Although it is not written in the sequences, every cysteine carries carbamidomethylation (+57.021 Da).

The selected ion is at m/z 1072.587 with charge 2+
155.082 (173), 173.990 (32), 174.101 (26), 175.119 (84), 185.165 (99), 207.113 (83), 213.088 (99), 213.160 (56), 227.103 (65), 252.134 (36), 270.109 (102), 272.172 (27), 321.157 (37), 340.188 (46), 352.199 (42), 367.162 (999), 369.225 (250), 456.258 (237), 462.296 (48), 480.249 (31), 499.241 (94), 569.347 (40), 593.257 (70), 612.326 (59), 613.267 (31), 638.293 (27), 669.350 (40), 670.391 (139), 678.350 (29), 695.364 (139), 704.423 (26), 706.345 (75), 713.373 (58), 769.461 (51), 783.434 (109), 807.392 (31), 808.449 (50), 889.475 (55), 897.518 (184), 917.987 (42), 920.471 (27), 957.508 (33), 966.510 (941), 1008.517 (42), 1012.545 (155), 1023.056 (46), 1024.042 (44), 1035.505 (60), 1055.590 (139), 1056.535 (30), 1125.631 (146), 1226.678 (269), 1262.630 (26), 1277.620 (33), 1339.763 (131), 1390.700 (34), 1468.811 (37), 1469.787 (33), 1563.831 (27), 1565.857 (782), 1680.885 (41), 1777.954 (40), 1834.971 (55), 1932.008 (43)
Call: VLPGPDPELTLDQVTISPPR
Confidence: 99%
Modifications: none
Monoisotopic mass: 2143.1525 Da
Share of listed intensity explained: 81%
Backbone bonds with an ion: 19 of 19
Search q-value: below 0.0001
Residues the ladder does not order: none
Identified fragments: 155.082 PG internal, 175.119 y(1)+, 185.165 a(2)+, 213.088 PD internal, 213.160 b(2)+, 227.103 PE internal, 252.134 PGP internal, 270.109 GPD internal, 272.172 y(2)+, 340.188 PEL internal, 352.199 y(3)-NH3+, 367.162 PGPD internal, 369.225 y(3)+, 456.258 y(4)+, 569.347 y(5)+, 593.257 PGPDPE internal, 669.350 PELTLD internal, 670.391 y(6)+, 769.461 y(7)+, 783.434 y(14)++, 889.475 y(16)++, 897.518 y(8)+, 917.987 y(17)++, 957.508 y(18)-H2O++, 966.510 y(18)++, 1012.545 y(9)+, 1023.056 y(19)++, 1125.631 y(10)+, 1226.678 y(11)+, 1339.763 y(12)+, 1468.811 y(13)+, 1565.857 y(14)+, 1680.885 y(15)+, 1777.954 y(16)+, 1834.971 y(17)+, 1932.008 y(18)+

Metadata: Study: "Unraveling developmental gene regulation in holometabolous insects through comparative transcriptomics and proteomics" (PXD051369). This sample is of Bombyx mori origin. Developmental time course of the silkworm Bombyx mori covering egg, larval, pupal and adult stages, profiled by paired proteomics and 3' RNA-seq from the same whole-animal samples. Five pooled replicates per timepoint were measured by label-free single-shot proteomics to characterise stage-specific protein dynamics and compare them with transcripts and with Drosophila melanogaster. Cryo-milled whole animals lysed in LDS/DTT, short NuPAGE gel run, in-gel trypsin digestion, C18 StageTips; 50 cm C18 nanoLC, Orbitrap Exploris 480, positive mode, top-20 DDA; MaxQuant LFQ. The sample: material: whole animal; time: pupa, day 3 post-pupation; stage: pupa. Proteins were subjected to digestion with trypsin. Measured on Orbitrap Exploris 480 (HCD).